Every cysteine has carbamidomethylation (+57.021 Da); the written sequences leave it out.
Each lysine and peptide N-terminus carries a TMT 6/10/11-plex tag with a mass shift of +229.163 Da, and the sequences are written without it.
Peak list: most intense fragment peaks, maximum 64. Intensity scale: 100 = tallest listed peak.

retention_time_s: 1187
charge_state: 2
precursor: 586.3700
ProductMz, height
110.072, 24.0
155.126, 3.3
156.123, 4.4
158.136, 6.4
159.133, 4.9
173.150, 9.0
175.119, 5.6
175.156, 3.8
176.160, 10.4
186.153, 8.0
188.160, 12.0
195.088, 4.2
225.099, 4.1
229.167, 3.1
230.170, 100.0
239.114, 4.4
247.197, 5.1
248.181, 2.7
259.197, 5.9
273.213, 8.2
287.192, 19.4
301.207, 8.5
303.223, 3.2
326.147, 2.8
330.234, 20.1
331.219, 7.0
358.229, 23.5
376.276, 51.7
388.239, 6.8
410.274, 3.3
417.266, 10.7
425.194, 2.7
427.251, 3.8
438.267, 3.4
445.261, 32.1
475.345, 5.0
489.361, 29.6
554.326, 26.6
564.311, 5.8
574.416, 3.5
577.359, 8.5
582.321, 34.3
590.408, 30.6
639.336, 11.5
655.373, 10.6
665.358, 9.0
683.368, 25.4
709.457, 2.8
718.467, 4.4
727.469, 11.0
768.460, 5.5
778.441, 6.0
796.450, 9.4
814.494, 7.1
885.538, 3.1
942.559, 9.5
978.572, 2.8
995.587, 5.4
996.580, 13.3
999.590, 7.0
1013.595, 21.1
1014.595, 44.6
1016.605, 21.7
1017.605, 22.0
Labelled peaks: 376.276 y1 +K | 489.361 y2 +L | 590.408 y3 +T | 727.469 y4 +H | 814.494 y5 +S | 885.538 y6 +A | 287.192 b1 +G | 358.229 b2 +A | 445.261 b3 +S | 582.321 b4 +H | 683.368 b5 +T | 796.450 b6 +L | 709.457 y4-H2O | 427.251 b3-H2O | 564.311 b4-H2O | 665.358 b5-H2O | 778.441 b6-H2O | 259.197 a1 | 330.234 a2 | 417.266 a3 | 554.326 a4 | 655.373 a5 | 768.460 a6 | 577.359 precursor-H2O++ | 225.099 internal-SH | 239.114 internal-HT | 326.147 internal-SHT | 110.072 Imm-H | 230.170 intact tag
Sequences that fit:
#1 GASHTLK	likely, 75%
#2 GASHTIK	unlikely, 10%
The sequence fits with Ile and with Leu.

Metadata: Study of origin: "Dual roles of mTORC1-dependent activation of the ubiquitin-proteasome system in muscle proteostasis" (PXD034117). Taxonomy: Mus musculus. Sample details: material: skeletal muscle. Proteolytic enzyme: trypsin. The measurements were made on Q Exactive HF.